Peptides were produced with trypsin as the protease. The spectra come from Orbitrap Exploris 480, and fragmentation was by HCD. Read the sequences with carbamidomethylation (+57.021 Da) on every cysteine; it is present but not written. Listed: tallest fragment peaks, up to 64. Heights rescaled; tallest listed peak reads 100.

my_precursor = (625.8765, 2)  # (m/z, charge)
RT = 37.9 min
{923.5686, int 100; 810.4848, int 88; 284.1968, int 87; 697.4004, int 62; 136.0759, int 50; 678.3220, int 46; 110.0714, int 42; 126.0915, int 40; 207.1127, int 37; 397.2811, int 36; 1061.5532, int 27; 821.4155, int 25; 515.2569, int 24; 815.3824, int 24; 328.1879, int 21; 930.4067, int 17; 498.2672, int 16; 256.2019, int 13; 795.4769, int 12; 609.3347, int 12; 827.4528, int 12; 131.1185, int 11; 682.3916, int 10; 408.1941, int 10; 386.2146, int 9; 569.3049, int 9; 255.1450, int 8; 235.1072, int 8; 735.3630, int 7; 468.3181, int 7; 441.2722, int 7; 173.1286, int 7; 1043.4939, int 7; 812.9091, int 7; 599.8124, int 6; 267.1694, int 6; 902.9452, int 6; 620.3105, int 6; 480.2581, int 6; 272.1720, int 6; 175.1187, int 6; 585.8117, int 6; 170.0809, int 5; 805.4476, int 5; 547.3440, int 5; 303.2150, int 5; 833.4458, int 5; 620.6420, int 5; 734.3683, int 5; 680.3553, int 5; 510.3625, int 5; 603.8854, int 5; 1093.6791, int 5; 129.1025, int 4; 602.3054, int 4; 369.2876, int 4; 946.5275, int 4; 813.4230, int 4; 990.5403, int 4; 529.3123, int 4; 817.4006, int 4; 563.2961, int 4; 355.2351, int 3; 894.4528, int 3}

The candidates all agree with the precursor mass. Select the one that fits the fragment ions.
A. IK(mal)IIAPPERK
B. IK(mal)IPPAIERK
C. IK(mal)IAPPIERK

IK(mal)IIAPPERK, choice A. Compare the matched b and y ions: 7 for A, 5 for B and 5 for C.

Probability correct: 0.95
Peaks accounted for: y1-18 (129.1025), y2 (303.2150), b2 (328.1879), b3 (441.2722), internal PPER (480.2581), y4 (529.3123), y5-17 (609.3347), y6 (697.4004), y7 (810.4848), y8 (923.5686)